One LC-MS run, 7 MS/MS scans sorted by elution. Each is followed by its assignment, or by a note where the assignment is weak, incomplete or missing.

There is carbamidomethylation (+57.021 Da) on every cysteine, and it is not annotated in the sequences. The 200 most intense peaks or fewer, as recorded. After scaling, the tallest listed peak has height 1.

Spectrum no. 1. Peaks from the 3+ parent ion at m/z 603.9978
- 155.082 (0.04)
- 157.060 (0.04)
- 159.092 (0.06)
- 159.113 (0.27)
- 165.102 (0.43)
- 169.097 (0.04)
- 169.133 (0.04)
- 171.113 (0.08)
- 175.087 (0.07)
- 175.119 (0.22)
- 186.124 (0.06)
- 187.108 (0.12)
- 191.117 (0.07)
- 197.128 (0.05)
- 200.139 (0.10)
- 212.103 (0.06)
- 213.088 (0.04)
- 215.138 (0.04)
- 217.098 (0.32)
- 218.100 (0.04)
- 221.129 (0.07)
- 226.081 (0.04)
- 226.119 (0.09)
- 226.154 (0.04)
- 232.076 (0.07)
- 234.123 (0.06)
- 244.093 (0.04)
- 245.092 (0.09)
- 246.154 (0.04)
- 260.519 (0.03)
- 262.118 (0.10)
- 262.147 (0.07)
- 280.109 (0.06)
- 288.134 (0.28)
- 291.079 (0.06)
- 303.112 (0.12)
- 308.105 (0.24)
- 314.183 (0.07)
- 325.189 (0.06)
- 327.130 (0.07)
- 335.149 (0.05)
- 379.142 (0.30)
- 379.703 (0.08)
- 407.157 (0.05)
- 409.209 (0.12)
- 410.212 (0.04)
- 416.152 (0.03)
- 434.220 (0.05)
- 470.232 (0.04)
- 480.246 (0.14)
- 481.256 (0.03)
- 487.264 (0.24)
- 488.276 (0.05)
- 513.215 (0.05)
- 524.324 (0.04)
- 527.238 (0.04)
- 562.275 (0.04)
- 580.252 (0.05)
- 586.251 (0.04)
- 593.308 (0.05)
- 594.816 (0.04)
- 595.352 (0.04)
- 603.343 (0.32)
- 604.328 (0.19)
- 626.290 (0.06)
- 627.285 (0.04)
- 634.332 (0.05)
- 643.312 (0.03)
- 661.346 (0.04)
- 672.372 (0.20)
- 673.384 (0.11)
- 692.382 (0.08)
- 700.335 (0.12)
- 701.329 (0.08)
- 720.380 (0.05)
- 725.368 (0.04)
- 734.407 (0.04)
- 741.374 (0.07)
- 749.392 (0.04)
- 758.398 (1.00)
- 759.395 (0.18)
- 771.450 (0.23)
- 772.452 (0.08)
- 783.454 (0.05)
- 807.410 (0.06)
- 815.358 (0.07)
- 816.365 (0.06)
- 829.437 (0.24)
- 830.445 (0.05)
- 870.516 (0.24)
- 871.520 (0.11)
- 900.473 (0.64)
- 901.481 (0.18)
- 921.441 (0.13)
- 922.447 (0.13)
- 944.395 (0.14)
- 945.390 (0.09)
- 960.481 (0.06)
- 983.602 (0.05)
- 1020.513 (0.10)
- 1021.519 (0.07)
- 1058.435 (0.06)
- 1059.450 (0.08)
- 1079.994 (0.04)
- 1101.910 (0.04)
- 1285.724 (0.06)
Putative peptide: AKNPNDWIVVGKPQSR as its M+1 isotope (confidence 0.99)
Molecular formula: C80H129N25O23 | Monoisotopic mass: 1807.9693 Da | Source protein: Glutamate and aspartate transporter subunit periplasmic-binding component of ABC superfamily (gltI, Q1LRE1) | Residues whose order the peaks leave open: A1-K2, P4-W7, G11-K12, P13-Q14
Ions assigned: 159.092 = immonium W, 175.119 = y1, 200.139 = b2, 262.147 = y2, 314.183 = b3, 470.232 = b8++, 487.264 = y4, 672.372 = y6, 771.450 = y7, 772.452 = y7 13C, 870.516 = y8, 871.520 = y8 13C, 983.602 = y9, 1020.513 = b9-H2O, 1021.519 = b9-H2O 13C

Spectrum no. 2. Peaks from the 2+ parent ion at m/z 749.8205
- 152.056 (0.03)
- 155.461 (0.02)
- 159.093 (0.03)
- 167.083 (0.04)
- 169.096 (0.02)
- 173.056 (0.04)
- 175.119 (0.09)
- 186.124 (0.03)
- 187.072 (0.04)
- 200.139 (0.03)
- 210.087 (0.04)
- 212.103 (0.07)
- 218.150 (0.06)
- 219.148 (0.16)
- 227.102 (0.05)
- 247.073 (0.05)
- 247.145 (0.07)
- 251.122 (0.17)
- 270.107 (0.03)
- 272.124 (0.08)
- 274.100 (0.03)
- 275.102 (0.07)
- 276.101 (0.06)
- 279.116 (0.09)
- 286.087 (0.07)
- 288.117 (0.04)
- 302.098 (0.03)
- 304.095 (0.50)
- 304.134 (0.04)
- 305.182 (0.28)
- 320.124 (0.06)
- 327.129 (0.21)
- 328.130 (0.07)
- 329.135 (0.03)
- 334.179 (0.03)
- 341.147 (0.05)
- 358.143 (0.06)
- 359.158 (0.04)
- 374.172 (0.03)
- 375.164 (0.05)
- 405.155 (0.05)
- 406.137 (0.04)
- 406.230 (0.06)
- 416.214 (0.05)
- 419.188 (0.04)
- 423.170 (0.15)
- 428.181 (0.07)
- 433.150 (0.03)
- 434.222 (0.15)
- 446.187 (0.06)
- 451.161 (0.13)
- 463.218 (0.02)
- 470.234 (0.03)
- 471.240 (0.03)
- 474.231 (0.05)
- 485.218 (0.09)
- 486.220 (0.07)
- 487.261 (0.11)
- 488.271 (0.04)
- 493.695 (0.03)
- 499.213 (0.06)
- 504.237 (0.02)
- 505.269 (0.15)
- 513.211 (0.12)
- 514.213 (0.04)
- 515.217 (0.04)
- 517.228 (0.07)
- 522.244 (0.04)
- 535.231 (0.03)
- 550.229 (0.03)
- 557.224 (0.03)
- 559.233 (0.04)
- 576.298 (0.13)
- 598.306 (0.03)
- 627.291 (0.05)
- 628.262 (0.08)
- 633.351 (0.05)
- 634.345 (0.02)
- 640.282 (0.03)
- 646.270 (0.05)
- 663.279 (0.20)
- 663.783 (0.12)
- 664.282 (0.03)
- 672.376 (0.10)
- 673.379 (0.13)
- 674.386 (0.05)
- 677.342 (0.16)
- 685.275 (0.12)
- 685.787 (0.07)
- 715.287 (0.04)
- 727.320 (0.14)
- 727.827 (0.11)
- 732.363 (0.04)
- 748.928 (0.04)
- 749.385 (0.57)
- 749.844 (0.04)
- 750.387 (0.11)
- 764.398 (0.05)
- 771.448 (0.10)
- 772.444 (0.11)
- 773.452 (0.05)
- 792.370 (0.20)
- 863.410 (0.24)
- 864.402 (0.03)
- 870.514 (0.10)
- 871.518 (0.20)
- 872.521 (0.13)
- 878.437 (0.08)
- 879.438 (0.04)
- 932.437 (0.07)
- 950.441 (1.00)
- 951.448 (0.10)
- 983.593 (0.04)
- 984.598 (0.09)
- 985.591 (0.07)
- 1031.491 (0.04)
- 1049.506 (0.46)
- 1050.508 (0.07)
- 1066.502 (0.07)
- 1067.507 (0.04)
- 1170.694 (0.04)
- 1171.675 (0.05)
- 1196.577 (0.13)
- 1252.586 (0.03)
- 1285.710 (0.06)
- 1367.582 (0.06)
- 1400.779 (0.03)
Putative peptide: MN(deam)GEGMNMNLTSAK (confidence 0.99)
Molecular formula: C58H99N17O23S3 | Monoisotopic mass: 1497.6262 Da | Source protein: Glutamate and aspartate transporter subunit periplasmic-binding component of ABC superfamily (gltI, Q1LQI9) | Residues whose order the peaks leave open: G5-M6, N9-L10, A13-K14
Ions assigned: 200.139 = y2-H2O, 218.150 = y2, 247.073 = b2, 276.101 = a3, 286.087 = b3-H2O, 304.095 = b3, 305.182 = y3, 406.230 = y4, 633.351 = y6, 764.398 = y7, 878.437 = y8, 879.438 = y8 13C, 1066.502 = y10, 1067.507 = y10 13C, 1252.586 = y12, 1367.582 = y13

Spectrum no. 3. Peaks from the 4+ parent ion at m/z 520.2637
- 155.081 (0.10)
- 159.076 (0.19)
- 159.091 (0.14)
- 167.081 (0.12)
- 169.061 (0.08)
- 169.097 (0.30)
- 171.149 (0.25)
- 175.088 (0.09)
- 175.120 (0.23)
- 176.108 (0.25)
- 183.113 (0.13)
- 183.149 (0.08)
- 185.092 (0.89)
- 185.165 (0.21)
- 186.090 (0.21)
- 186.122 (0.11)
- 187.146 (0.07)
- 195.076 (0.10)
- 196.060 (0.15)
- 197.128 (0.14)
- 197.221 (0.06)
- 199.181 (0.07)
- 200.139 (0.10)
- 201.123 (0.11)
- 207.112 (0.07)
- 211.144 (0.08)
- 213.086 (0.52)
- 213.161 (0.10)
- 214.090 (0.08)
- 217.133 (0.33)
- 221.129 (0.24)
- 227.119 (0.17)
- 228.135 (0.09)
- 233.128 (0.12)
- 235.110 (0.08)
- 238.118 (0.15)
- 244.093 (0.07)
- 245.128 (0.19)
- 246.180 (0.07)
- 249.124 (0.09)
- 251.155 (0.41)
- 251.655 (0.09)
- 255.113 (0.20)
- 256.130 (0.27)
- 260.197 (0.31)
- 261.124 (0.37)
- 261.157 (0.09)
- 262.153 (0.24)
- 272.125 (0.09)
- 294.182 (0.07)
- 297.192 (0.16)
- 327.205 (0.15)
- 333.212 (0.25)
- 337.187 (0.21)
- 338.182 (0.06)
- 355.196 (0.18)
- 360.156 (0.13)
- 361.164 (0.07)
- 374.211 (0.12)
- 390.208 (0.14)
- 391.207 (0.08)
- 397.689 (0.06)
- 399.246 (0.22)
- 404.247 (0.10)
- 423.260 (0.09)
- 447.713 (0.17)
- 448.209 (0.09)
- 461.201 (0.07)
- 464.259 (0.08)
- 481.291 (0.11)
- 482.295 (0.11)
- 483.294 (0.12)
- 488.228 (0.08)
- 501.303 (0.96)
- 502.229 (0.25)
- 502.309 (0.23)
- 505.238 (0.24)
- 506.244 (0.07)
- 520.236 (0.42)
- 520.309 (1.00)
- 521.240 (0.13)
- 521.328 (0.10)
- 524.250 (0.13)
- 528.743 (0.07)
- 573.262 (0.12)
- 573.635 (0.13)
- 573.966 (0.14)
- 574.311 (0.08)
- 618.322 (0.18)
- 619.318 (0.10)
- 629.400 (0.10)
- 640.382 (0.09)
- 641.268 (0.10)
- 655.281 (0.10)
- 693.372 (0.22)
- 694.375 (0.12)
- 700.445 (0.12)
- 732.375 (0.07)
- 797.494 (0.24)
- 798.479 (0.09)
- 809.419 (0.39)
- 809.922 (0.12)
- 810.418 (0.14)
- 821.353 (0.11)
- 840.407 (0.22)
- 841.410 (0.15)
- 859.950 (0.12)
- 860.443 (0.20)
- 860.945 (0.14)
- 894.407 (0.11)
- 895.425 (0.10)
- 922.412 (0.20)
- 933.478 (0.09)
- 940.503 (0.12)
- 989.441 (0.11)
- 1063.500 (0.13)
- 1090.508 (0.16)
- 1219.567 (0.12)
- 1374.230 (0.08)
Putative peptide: DPFTGEERW(ox)FPAKPASVK (confidence 0.70); else another sequence or form (confidence 0.30)
Ions assigned: 159.091 = immonium W, 185.092 = a2, 195.076 = b2-H2O, 213.086 = b2, 214.090 = b2 13C, 238.118 = int PAS-H2O, 246.180 = y2, 251.155 = y5++, 251.655 = y5++ 13C, 256.130 = int PAS, 297.192 = int PAK, 333.212 = y3, 355.196 = int PASV, 360.156 = b3, 399.246 = y8++, 404.247 = y4, 461.201 = b4, 464.259 = y9-NH3++, 483.294 = y5-H2O, 488.228 = int ERW(ox), 501.303 = y5, 502.309 = y5 13C, 573.635 = y15+++, 573.966 = y15+++ 13C, 629.400 = y6, 641.268 = b10++, 700.445 = y7, 797.494 = y8, 809.419 = y14++, 809.922 = y14++ 13C, 810.418 = y14++ 13C2, 859.950 = y15++, 933.478 = y16++

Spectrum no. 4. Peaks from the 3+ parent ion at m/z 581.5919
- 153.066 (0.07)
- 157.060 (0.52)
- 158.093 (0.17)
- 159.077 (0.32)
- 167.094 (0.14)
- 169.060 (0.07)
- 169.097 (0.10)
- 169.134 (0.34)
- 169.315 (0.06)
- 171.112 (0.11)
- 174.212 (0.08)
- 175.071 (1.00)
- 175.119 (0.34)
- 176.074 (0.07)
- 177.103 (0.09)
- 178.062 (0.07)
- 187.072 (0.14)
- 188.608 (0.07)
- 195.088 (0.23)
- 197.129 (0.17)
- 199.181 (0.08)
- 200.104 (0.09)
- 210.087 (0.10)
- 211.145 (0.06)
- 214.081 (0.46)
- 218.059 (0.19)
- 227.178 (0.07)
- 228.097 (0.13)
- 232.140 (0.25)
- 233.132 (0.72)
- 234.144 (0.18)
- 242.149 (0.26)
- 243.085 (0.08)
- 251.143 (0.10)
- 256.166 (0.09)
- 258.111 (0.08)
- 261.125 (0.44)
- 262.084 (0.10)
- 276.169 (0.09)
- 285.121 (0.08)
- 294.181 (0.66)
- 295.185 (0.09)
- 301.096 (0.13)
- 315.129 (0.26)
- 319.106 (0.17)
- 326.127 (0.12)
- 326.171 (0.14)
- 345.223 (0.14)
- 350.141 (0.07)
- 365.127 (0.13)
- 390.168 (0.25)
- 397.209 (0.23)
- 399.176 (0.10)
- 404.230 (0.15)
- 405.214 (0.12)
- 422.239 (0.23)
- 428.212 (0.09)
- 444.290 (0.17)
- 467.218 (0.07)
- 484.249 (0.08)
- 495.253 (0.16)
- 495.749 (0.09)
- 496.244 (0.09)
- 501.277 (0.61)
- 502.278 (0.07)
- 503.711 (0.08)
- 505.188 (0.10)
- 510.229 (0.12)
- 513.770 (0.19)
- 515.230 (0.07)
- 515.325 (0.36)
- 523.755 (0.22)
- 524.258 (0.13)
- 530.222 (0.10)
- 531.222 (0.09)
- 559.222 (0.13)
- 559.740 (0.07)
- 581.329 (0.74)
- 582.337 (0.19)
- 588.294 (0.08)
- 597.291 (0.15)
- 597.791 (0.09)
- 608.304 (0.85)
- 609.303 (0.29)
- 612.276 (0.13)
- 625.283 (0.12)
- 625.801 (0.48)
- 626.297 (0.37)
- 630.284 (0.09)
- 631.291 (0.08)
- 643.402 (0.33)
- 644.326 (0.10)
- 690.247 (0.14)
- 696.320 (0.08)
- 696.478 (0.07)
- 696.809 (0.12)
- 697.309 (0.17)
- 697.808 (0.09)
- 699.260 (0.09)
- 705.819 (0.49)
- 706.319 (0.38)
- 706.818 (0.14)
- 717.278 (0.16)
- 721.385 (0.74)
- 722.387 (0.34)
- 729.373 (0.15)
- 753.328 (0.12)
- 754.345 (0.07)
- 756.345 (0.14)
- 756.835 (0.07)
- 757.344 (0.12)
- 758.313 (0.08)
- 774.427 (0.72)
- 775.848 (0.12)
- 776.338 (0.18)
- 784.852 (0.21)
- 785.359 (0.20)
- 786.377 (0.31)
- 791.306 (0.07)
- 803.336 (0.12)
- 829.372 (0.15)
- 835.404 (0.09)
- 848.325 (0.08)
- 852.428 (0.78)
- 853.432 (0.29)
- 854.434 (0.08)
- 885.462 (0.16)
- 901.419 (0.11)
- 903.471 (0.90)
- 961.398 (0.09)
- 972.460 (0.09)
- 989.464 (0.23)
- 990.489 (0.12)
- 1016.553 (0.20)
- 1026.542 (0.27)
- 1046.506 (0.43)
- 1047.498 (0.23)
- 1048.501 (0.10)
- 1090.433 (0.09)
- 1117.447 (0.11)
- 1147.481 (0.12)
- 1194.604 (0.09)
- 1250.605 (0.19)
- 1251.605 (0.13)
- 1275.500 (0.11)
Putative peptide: SSGTCGFGHMLGEQFK (confidence 0.99)
Molecular formula: C74H111N21O24S2 | Monoisotopic mass: 1741.7552 Da | Source protein: Extra-cytoplasmic Solute Receptor protein (bug, Q1LR19) | Residues whose order the peaks leave open: G8-H9, G12-E13, F15-K16
Ions assigned: 157.060 = b2-H2O, 159.077 = int GT, 167.094 = int GH-CO, 169.060 = int GE-H2O, 171.112 = int LG, 175.071 = b2, 176.074 = b2 13C, 187.072 = int GE, 195.088 = int GH, 214.081 = b3-H2O, 218.059 = int CG, 262.084 = int TC, 276.169 = y2-H2O, 294.181 = y2, 295.185 = y2 13C, 301.096 = int GTC-H2O, 315.129 = b4-H2O, 319.106 = int GTC, 326.127 = int GHM, 365.127 = int CGF, 399.176 = int GFGH, 404.230 = y3-H2O, 405.214 = y3-NH3, 422.239 = y3, 428.212 = int LGEQ, 523.755 = y9++, 524.258 = y9++ 13C, 597.291 = y10++, 597.791 = y10++ 13C, 608.304 = y5, 609.303 = y5 13C, 625.801 = y11++, 626.297 = y11++ 13C, 696.809 = y12-H2O++, 697.309 = y12-NH3++, 697.808 = y12-NH3++ 13C, 705.819 = y12++, 706.319 = y12++ 13C, 706.818 = y12++ 13C2, 721.385 = y6, 722.387 = y6 13C, 756.345 = y13++, 775.848 = y14-H2O++, 776.338 = y14-NH3++, 784.852 = y14++, 785.359 = y14++ 13C, 835.404 = y7-NH3, 852.428 = y7, 853.432 = y7 13C, 854.434 = y7 13C2, 972.460 = y8-NH3, 1046.506 = y9, 1117.447 = b11-H2O, 1250.605 = y11, 1251.605 = y11 13C

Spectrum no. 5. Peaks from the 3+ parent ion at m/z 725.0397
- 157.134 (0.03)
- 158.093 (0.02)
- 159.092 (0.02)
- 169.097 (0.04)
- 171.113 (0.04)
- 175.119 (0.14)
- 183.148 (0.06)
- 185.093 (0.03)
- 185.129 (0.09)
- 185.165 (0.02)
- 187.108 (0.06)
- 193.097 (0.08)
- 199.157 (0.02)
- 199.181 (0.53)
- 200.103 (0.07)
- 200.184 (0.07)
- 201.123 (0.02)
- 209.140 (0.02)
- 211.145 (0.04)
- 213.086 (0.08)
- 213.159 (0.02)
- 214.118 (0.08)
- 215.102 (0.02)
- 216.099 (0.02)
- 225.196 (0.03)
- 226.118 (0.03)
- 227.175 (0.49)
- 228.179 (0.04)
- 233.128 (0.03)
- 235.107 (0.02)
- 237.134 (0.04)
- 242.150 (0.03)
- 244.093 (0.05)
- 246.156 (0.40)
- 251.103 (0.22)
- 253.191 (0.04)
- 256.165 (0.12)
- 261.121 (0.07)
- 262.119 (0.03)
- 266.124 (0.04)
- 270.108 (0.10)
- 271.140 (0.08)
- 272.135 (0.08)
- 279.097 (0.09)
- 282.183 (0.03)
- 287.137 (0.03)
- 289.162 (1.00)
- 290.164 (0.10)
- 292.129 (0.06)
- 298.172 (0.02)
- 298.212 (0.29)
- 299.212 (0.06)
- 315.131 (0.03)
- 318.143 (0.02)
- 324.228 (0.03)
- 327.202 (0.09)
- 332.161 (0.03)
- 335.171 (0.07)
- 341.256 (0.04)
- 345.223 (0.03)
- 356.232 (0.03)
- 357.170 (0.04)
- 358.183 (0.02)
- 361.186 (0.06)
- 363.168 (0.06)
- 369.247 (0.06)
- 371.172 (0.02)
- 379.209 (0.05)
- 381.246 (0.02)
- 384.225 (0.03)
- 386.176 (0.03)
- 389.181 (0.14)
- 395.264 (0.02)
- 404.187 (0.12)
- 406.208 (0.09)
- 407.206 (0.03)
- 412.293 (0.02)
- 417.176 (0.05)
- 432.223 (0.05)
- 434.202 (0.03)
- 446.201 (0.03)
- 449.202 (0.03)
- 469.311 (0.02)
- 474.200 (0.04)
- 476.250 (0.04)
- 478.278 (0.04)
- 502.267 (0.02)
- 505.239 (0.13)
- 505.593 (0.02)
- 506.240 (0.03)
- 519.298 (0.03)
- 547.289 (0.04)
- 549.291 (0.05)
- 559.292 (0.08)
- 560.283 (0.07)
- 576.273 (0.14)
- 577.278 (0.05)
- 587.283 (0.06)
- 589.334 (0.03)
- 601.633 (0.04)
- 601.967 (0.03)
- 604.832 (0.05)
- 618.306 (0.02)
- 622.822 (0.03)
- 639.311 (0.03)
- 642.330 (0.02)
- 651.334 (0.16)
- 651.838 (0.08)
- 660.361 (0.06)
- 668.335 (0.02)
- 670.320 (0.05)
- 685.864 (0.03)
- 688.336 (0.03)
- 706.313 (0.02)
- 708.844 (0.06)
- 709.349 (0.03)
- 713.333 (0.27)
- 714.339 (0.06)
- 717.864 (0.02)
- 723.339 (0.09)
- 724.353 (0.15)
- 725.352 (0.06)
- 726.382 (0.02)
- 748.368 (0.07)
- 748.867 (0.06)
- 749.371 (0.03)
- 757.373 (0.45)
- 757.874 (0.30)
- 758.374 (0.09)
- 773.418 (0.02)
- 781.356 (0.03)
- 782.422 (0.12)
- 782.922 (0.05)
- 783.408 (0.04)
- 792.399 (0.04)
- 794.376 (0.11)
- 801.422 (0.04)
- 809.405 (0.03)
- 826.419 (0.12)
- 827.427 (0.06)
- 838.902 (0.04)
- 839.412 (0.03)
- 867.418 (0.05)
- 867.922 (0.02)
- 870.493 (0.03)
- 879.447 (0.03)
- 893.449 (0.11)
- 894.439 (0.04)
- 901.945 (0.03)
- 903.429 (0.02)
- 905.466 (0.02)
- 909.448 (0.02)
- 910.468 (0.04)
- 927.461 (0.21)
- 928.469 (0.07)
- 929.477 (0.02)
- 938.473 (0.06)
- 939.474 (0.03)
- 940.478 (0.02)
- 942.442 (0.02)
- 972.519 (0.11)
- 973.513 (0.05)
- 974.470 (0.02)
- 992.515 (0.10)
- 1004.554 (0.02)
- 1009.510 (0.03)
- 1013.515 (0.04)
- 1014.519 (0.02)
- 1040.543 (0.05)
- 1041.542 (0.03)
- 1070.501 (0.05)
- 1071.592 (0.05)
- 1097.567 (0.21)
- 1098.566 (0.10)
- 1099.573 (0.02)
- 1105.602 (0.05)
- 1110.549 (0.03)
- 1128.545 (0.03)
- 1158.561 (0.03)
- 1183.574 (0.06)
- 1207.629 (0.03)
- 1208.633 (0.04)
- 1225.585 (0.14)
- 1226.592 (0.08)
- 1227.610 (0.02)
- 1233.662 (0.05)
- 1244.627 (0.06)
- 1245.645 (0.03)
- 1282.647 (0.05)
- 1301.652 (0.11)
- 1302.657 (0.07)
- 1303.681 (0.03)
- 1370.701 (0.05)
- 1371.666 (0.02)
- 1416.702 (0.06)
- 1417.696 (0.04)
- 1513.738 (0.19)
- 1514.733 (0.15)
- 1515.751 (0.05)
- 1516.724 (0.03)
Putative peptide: LLAAAGYPDGFGLTLHATN(deam)NR (confidence 0.99)
Molecular formula: C97H149N27O30 | Monoisotopic mass: 2172.0964 Da | Source protein: Extracellular solute-binding, family 5 ABC-type transporter protein (Rmet_2496, Q1LKF3) | Residues whose order the peaks leave open: none
Ions assigned: 157.134 = int LA-CO, 158.093 = y1-NH3, 171.113 = int GL, 175.119 = y1, 185.093 = int PD-CO, 185.129 = int LA, 199.181 = a2, 200.103 = int AAG, 200.184 = a2 13C, 213.086 = int PD, 214.118 = int AAA, 227.175 = b2, 228.179 = b2 13C, 233.128 = int YP-CO, 256.165 = int LAA, 261.121 = int YP, 262.119 = int GFG, 270.108 = int PDG, 271.140 = int AAAG, 272.135 = y2-NH3, 289.162 = y2, 290.164 = y2 13C, 292.129 = int AGY, 298.212 = b3, 318.143 = int GYP, 327.202 = int LAAA, 341.256 = a4, 357.170 = y6++, 363.168 = int AAGY, 369.247 = b4, 386.176 = y3-H2O, 389.181 = int AGYP, 404.187 = y3, 417.176 = int PDGF, 474.200 = int PDGFG, 505.239 = y4, 506.240 = y4 13C, 549.291 = y10++, 576.273 = y5, 577.278 = y5 13C, 587.283 = int PDGFGL, 622.822 = y11++, 642.330 = y12-H2O++, 651.334 = y12++, 651.838 = y12++ 13C, 660.361 = b7, 708.844 = y13++, 709.349 = y13++ 13C, 713.333 = y6, 714.339 = y6 13C, 748.368 = y14-H2O++, 748.867 = y14-H2O++ 13C, 749.371 = y14-H2O++ 13C2, 757.373 = y14++, 757.874 = y14++ 13C, 758.374 = y14++ 13C2, 826.419 = y7, 827.427 = y7 13C, 838.902 = y15++, 867.418 = y16++, 867.922 = y16++ 13C, 909.448 = y8-H2O, 927.461 = y8, 928.469 = y8 13C, 929.477 = y8 13C2, 1040.543 = y9, 1041.542 = y9 13C, 1097.567 = y10, 1098.566 = y10 13C, 1099.573 = y10 13C2, 1227.610 = y11-NH3, 1244.627 = y11, 1301.652 = y12, 1302.657 = y12 13C, 1416.702 = y13, 1417.696 = y13 13C, 1513.738 = y14, 1514.733 = y14 13C

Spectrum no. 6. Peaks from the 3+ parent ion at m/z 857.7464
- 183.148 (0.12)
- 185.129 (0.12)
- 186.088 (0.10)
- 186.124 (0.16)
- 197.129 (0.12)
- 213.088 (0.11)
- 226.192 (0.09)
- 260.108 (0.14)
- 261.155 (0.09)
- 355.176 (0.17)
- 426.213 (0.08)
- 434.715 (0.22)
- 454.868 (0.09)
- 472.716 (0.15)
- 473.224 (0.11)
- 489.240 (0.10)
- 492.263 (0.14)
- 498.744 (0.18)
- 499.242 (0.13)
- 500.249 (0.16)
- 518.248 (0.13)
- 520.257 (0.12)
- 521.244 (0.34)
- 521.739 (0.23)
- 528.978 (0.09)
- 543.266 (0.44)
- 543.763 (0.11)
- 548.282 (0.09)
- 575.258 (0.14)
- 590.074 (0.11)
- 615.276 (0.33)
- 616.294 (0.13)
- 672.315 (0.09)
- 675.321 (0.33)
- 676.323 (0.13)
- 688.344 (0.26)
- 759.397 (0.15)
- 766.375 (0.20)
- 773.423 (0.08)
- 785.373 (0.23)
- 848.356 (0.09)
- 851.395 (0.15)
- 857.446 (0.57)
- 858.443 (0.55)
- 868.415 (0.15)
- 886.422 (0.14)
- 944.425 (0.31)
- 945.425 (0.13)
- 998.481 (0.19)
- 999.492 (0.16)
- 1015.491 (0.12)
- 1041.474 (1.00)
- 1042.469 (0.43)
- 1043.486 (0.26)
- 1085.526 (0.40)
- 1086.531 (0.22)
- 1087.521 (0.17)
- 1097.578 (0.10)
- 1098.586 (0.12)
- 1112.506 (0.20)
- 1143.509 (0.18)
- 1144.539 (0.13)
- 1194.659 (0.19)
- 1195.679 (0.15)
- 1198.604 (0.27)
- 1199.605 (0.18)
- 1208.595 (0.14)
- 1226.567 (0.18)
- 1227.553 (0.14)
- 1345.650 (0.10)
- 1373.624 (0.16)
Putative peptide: RLDDN(deam)GLTQALFNAPPGDWGAGER (confidence 0.98)
Molecular formula: C111H167N33O38 | Monoisotopic mass: 2570.2150 Da | Source protein: Hydroxypyruvate isomerase (hyi1, Q1LMA8) | Residues whose order the peaks leave open: R1-D4, G6-L7, Q9-A10, P16-D18, G20-R24
Ions assigned: 185.129 = int AL, 186.088 = int NA, 434.715 = b8-H2O++, 472.716 = y9++, 489.240 = y5, 498.744 = b9-H2O++, 499.242 = b9-H2O++ 13C, 500.249 = b4, 521.244 = y10++, 543.266 = b10++, 543.763 = b10++ 13C, 615.276 = b5, 675.321 = y6, 676.323 = y6 13C, 785.373 = b7, 868.415 = b8-H2O, 886.422 = b8, 944.425 = y9, 945.425 = y9 13C, 1041.474 = y10, 1042.469 = y10 13C, 1085.526 = b10, 1086.531 = b10 13C, 1112.506 = y11, 1198.604 = b11, 1199.605 = b11 13C, 1226.567 = y12, 1345.650 = b12, 1373.624 = y13

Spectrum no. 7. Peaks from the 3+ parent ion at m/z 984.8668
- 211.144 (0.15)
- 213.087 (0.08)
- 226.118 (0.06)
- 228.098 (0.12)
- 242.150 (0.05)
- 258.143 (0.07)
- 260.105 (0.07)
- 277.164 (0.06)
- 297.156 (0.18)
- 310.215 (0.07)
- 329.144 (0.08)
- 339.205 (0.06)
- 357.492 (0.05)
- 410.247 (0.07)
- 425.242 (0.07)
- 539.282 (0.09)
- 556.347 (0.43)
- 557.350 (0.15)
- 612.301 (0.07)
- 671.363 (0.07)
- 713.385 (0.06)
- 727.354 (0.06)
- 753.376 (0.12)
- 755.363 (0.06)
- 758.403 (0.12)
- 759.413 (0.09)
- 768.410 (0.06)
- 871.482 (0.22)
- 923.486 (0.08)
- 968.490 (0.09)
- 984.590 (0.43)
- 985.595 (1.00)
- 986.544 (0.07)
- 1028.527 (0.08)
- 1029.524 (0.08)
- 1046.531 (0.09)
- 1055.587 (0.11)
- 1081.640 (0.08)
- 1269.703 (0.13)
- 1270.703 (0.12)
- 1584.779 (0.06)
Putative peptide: MAGLSFSAPAIPLVNNVDVAIISDPAQIK as its M+1 isotope (confidence 0.65); else MAGLSFSAPAIPLVNN(deam)VDVAIISDPAQIK (confidence 0.10); else MAGLSFSAPAIPLVN(deam)NVDVAIISDPAQIK (confidence 0.10)
The extra dalton could be deamidation or an isotope peak.
Source protein: Malonyl CoA-acyl carrier protein transacylase (fabD, Q1LKM0)
Ions assigned under the best match: 242.150 = int AGL, 258.143 = int GLS, 260.105 = b3, 297.156 = int PAQ, 329.144 = int NVD, 556.347 = y5, 557.350 = y5 13C, 671.363 = y6, 758.403 = y7, 759.413 = y7 13C, 871.482 = y8, 1028.527 = b11-H2O, 1029.524 = b11-H2O 13C, 1046.531 = b11, 1269.703 = y12, 1270.703 = y12 13C

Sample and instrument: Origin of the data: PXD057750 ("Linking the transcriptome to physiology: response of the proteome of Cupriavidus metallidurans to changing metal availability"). Organism: Cupriavidus metallidurans CH34. Conditions of this sample: medium: Tris-buffered mineral salt medium with sodium gluconate. Digest: trypsin. Spectra were recorded on Orbitrap Exploris 480 using HCD fragmentation.